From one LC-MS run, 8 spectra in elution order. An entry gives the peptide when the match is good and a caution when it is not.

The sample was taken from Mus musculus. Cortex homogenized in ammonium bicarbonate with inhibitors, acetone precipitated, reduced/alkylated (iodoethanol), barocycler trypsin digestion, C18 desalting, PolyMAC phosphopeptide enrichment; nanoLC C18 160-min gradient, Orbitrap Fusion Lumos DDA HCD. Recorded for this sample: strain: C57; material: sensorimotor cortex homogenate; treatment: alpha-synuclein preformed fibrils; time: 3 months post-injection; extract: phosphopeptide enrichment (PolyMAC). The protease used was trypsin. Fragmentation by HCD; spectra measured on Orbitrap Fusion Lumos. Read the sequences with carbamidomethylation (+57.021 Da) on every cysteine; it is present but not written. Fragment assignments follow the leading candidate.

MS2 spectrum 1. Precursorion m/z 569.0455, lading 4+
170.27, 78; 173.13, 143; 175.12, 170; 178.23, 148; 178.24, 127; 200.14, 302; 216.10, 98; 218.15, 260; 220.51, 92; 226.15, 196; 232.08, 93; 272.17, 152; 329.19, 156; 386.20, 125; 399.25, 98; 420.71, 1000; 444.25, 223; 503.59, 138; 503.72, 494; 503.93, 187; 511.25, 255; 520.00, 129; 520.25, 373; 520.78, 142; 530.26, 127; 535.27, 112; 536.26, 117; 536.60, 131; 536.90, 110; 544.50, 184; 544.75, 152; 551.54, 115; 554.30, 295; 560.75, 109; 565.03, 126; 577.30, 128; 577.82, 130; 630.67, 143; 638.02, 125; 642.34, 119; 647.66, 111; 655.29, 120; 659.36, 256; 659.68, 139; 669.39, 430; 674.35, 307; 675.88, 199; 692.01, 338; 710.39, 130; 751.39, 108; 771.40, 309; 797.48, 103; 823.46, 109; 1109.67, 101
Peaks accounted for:
218.15 y2 +AK
444.25 y4 +PE
669.39 y6 +PK
797.48 y7 +K
399.25 y7²⁺
577.82 y10²⁺ +EEV
675.88 y12²⁺ +PV
692.01 y18³⁺
200.14 b2 +AK
710.39 y13-H3PO4²⁺
Candidate peptides: {"AKSPM[Oxidation]PKS[Phospho]PVEEVKPKPEAK": "favoured", "AKS[Phospho]PM[Oxidation]PKSPVEEVKPKPEAK": "outside chance"}
The fragments leave the site open.
Organism: Mus musculus
Measured neutral mass: 2272.153 Da

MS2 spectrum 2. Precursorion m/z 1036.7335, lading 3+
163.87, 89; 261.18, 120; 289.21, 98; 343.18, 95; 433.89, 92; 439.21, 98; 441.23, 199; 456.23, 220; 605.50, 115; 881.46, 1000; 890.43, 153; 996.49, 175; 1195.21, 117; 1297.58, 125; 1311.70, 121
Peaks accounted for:
456.23 y4
881.46 y8
441.23 y8²⁺
996.49 y9 +D
Candidate peptides: {"EM[Oxidation]QDKAES[Phospho]ES[Phospho]DGQAEETADPQSLHSGR": "outside chance", "EM[Oxidation]QDKAESES[Phospho]DGQAEET[Phospho]ADPQSLHSGR": "outside chance", "EM[Oxidation]QDKAES[Phospho]ESDGQAEET[Phospho]ADPQSLHSGR": "outside chance"}
The fragments leave the site open.
Measured neutral mass: 3107.179 Da

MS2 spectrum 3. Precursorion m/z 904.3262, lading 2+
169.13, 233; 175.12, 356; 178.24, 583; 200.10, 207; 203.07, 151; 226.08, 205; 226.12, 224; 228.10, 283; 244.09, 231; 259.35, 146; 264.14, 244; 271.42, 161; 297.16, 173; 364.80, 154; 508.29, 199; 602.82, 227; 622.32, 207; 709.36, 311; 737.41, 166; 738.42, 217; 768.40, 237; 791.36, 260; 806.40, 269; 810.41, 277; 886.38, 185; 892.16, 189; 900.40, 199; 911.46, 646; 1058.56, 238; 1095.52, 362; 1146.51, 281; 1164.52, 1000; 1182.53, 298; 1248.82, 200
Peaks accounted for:
175.12 y1 +R
508.29 y4 +SFV
709.36 y6 +SN
810.41 y7 +T
911.46 y8 +T
203.07 b2 +SD
1095.52 y10-H3PO4
1182.53 y11-H3PO4
Candidate peptides: {"SDGS[Phospho]TSS[Phospho]DTTSNSFVR": "uncertain", "SDGST[Phospho]SS[Phospho]DTTSNSFVR": "outside chance", "SDGS[Phospho]TS[Phospho]SDTTSNSFVR": "outside chance", "SDGST[Phospho]S[Phospho]SDTTSNSFVR": "outside chance"}
The fragments leave the site open.
Measured neutral mass: 1806.638 Da

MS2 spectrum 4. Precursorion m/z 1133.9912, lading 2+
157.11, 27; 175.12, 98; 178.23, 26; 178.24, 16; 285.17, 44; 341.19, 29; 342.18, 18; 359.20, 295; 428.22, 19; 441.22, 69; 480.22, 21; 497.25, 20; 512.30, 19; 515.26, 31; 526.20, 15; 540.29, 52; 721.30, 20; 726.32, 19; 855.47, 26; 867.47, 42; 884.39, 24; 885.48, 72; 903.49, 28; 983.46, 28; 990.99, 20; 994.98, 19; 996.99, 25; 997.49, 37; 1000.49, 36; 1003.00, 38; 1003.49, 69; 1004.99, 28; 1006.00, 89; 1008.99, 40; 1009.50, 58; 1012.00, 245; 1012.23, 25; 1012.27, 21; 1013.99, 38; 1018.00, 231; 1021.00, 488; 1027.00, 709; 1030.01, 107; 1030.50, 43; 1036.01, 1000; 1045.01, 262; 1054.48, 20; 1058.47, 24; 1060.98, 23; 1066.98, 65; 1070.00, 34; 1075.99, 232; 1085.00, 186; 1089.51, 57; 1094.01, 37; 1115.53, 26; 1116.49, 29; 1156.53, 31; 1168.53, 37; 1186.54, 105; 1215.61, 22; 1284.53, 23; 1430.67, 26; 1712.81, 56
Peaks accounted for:
175.12 y1 +R
359.20 y3 +PS
526.20 y4 +S[Phospho]
726.32 y6 +LS
884.39 y8 +AS
983.46 y9 +V
285.17 b2 +RQ
1284.53 b11
157.11 y1-H2O
341.19 y3-H2O
342.18 y3-NH3
428.22 y4-H3PO4
515.26 y5-H3PO4
885.48 y9-H3PO4
1000.49 y10-H3PO4
1215.61 y12-H3PO4
1430.67 y14-H3PO4
441.22 b4-H3PO4
540.29 b5-H3PO4
721.30 b6-H2O
1186.54 b11-H3PO4
1085.00 precursor-H3PO4²⁺
Candidate peptides: {"RQSS[Phospho]VTSQSQDVASLSS[Phospho]PSR": "uncertain", "RQS[Phospho]SVTSQSQDVASLSS[Phospho]PSR": "uncertain"}
The fragments leave the site open.
Organism: Mus musculus
Measured neutral mass: 2265.968 Da

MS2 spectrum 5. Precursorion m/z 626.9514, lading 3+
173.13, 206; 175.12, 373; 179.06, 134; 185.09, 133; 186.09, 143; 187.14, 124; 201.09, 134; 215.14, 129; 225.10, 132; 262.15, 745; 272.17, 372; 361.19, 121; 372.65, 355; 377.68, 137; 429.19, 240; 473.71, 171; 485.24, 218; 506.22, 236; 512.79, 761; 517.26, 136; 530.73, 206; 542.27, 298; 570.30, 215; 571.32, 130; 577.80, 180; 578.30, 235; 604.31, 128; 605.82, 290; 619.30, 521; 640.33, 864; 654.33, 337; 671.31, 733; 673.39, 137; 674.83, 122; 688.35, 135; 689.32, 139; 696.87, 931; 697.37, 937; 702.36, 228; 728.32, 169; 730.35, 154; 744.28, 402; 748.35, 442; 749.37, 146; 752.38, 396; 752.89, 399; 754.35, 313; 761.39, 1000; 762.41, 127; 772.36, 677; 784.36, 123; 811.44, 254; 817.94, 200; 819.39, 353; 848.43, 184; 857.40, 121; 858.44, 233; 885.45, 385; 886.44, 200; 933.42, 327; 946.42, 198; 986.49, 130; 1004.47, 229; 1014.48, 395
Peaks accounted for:
175.12 y1 +R
262.15 y2 +S
506.22 y4 +ED
619.30 y5 +L
748.35 y6 +E
819.39 y7 +A
933.42 y8 +N
1004.47 y9 +A
946.42 b8
473.71 b8²⁺
530.73 b9²⁺ +N
730.35 y6-H2O
744.28 b6-H2O
372.65 b6-H2O²⁺
429.19 b7-H2O²⁺
848.43 b8-H3PO4
517.26 b10-H3PO4²⁺
Candidate peptides: {"RHS[Phospho]DVSLANAELEDSR": "favoured", "RHSDVS[Phospho]LANAELEDSR": "outside chance"}
The fragments leave the site open.
Organism: Mus musculus
Measured neutral mass: 1877.832 Da

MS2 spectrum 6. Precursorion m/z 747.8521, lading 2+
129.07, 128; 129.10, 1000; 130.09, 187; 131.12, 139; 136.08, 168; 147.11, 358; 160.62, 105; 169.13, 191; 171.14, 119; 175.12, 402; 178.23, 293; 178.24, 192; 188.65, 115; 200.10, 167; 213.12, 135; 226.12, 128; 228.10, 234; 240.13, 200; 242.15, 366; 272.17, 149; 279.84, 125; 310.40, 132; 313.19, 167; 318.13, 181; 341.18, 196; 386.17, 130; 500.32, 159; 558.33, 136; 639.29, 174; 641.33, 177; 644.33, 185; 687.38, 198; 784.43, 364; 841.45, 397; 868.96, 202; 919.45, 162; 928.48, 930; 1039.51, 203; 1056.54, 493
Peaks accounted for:
175.12 y1 +R
558.33 y5
687.38 y6 +E
784.43 y7 +P
841.45 y8 +G
928.48 y9 +S
1056.54 y10 +Q
1039.51 y10-NH3
228.10 b3-H3PO4
341.18 b4-H3PO4
Candidate peptides: {"SGT[Phospho]IQSGPEGNLVR": "uncertain", "S[Phospho]GTIQSGPEGNLVR": "uncertain"}
The fragments leave the site open.
Organism: Mus musculus
Measured neutral mass: 1493.690 Da

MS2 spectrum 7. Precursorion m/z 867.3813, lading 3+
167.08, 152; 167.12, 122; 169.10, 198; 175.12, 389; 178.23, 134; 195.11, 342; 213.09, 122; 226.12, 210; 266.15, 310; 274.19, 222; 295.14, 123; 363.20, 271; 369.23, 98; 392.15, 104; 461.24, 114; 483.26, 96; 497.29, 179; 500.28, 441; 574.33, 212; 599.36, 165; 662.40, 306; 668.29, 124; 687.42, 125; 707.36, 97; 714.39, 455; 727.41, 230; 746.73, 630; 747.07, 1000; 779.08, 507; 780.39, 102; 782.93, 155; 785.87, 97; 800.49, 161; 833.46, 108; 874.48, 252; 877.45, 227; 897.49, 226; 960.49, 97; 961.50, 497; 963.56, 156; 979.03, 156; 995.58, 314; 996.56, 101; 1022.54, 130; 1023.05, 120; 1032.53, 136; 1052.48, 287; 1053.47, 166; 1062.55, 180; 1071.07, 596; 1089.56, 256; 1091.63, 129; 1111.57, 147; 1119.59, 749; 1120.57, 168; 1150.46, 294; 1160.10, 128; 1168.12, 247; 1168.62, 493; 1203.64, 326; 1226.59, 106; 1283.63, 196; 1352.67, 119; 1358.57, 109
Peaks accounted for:
175.12 y1 +R
274.19 y2 +V
500.28 y4 +PE
599.36 y5 +V
727.41 y6 +Q
874.48 y7 +F
961.50 y8 +S
1032.53 y9 +A
1089.56 y10 +G
1150.46 b10
483.26 y4-NH3
1168.62 y11-H2O
1352.67 y13-H3PO4
1052.48 b10-H3PO4
226.12 PGA internal
Candidate peptides: {"VVTTHS[Phospho]SGWDPS[Phospho]PGASFQVPEVR": "outside chance", "VVTTHSS[Phospho]GWDPS[Phospho]PGASFQVPEVR": "outside chance", "VVT[Phospho]THSSGWDPS[Phospho]PGASFQVPEVR": "outside chance", "VVTT[Phospho]HSSGWDPS[Phospho]PGASFQVPEVR": "outside chance"}
The fragments leave the site open.
Organism: Mus musculus
Measured neutral mass: 2599.122 Da

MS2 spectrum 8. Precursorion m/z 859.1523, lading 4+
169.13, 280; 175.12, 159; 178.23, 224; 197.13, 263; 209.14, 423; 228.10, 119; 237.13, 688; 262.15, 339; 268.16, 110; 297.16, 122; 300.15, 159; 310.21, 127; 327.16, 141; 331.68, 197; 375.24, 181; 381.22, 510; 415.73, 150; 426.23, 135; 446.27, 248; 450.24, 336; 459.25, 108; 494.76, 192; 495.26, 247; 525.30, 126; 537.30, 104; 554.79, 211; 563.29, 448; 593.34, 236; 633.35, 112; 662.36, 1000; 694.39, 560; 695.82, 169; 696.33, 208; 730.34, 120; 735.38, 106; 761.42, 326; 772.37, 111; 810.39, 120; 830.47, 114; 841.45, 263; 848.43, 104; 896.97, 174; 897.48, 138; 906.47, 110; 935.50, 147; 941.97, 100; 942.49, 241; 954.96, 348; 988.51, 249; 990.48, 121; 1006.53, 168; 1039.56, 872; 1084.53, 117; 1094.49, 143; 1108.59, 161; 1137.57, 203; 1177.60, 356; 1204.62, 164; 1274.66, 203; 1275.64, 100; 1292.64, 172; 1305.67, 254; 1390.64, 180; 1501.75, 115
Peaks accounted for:
175.12 y1 +R
262.15 y2 +S
375.24 y3 +L
446.27 y4 +A
593.34 y5 +F
694.39 y6 +T
841.45 y7 +F
942.49 y8 +T
1039.56 y9 +P
1390.64 y12 +PSS[Phospho]
695.82 y12²⁺
237.13 b2 +HV
563.29 b6
662.36 b7 +V
331.68 b7²⁺
761.42 b8 +V
381.22 b8²⁺
935.50 b10 +SS
1006.53 b11 +A
1137.57 b12 +M
1108.59 y10-H3PO4
554.79 y10-H3PO4²⁺
1292.64 y12-H3PO4
730.34 y13-H3PO4²⁺
415.73 b9-H2O²⁺
459.25 b10-H2O²⁺
988.51 b11-H2O
494.76 b11-H2O²⁺
696.33 b15-H2O²⁺
209.14 a2
169.13 VP-CO internal
197.13 VP internal
268.16 VPA internal
310.21 PVL internal
327.16 PASA internal
426.23 PASAV internal
525.30 PASAVV internal
Candidate peptides: {"HVPASAVVSSAMNSAPVLGTS[Phospho]PSS[Phospho]PTFTFALSR": "favoured", "HVPASAVVSSAMNS[Phospho]APVLGTSPSS[Phospho]PTFTFALSR": "outside chance"}
The fragments leave the site open.
Organism: Mus musculus
Measured neutral mass: 3432.580 Da